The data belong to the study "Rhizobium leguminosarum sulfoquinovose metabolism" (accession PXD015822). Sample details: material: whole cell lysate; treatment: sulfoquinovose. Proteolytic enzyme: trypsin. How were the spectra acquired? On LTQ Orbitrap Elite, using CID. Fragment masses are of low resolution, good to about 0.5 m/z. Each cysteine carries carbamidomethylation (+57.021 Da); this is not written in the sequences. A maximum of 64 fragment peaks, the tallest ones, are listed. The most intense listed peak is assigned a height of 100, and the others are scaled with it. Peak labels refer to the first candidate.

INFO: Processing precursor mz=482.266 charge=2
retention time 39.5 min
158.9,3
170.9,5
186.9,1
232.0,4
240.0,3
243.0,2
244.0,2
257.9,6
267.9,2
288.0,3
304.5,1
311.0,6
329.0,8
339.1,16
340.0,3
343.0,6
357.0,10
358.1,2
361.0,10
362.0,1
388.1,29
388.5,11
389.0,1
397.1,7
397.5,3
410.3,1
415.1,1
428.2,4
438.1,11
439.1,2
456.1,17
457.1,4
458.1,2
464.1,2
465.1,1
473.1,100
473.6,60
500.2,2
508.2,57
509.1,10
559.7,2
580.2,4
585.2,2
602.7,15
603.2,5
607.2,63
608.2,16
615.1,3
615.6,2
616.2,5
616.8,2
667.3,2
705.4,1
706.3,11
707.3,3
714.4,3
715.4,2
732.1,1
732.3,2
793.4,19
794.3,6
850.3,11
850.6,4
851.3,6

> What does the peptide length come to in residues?
Its length is 9 residues.

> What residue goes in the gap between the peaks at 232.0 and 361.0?
Between the peaks lies a gap of 129.0, matching glutamate (E), for which the residue mass is 129.0.

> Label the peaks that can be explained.
y2 +GR = 232.0, y3 +E = 361.0, y4 +F = 508.2, y5 +V = 607.2, y6 +V = 706.3, y7 +S = 793.4, y7^2+ = 397.1, y8 +G = 850.3, b2 +IG = 170.9, b3 +S = 257.9, b4 +V = 357.0, b5 +V = 456.1, b6 +F = 603.2, y3-H2O = 343.0, y7-H2O^2+ = 388.1, b3-H2O = 240.0, b4-H2O = 339.1, b5-H2O = 438.1, b7-H2O = 714.4, a4 = 329.0, a5 = 428.2, precursor-H2O^2+ = 473.1, b4 iso1 = 358.1, y3 iso1 = 362.0, b5-H2O iso1 = 439.1, b5 iso1 = 457.1, y4 iso1 = 509.1, y5 iso1 = 608.2, y6 iso1 = 707.3, y7 iso1 = 794.3

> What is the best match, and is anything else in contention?
IGSVVFEGR - secure, 99%

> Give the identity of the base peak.
The signal at m/z 473.1 corresponds to precursor-H2O^2+, namely the whole peptide after loss of water.

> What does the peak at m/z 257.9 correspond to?
The ion b3 accounts for m/z 257.9: the first 3 residues (IGS), charge 1+.

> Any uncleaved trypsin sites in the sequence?
No.

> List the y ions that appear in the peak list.
y2, y3, y4, y5, y6, y7 and y8.